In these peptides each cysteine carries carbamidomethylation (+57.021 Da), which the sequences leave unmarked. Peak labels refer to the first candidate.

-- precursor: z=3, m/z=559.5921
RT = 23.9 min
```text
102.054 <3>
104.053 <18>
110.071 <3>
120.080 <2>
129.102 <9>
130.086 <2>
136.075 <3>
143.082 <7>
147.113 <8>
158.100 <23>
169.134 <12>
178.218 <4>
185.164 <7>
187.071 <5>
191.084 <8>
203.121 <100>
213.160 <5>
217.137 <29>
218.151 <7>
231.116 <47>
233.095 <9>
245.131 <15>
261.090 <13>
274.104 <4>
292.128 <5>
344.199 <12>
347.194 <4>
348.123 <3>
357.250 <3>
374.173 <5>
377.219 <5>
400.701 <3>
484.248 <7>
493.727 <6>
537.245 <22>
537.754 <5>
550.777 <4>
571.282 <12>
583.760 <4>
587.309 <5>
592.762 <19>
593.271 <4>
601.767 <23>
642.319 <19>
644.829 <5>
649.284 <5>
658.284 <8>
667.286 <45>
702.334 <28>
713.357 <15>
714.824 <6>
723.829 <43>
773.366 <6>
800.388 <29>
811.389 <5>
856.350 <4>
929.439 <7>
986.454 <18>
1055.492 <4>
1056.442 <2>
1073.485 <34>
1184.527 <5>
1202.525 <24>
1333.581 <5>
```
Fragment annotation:
m/z 203.121: a2
m/z 231.116: b2
m/z 667.286: y13²⁺
m/z 723.829: y14²⁺
m/z 1073.485: y11
m/z 217.137: internal IM-CO
m/z 800.388: y8
m/z 1202.525: y12
m/z 601.767: y12²⁺
m/z 537.245: y11²⁺
m/z 642.319: y6
m/z 592.762: y12-H2O²⁺
m/z 986.454: y10
m/z 104.053: immonium M
m/z 713.357: y7
m/z 245.131: internal IM
m/z 261.090: internal ME
m/z 571.282: y5
m/z 344.199: b3
m/z 233.095: internal ME-CO
m/z 129.102: y1-H2O
m/z 147.113: y1
m/z 658.284: y13-H2O²⁺
m/z 218.151: y2
m/z 484.248: y4
m/z 929.439: y9
m/z 143.082: internal AA
m/z 185.164: internal VI-CO
m/z 493.727: y10²⁺
m/z 714.824: y14-H2O²⁺
m/z 773.366: y15²⁺
m/z 1184.527: y12-H2O
m/z 213.160: internal VI
m/z 374.173: internal IME
m/z 1333.581: y13
m/z 537.754: y11²⁺+i
m/z 187.071: internal GE
m/z 347.194: y3
m/z 274.104: internal ESG
m/z 593.271: y12-H2O²⁺+i
m/z 348.123: internal MES
m/z 102.054: immonium E
m/z 110.071: immonium H
m/z 400.701: y8²⁺
m/z 130.086: y1-NH3
Peptide: MVIMESGESAASHEAK
Chance of being right: 99%
Other contenders: n/a
Formula: C68H113N19O26S2 | Precursor error: -0.1 ppm | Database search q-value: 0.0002 | Order not fixed by the main ion series: none

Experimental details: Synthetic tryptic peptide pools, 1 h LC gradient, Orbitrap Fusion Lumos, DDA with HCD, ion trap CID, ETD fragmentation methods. Peptides were fragmented with HCD. The peptides are synthetic standards.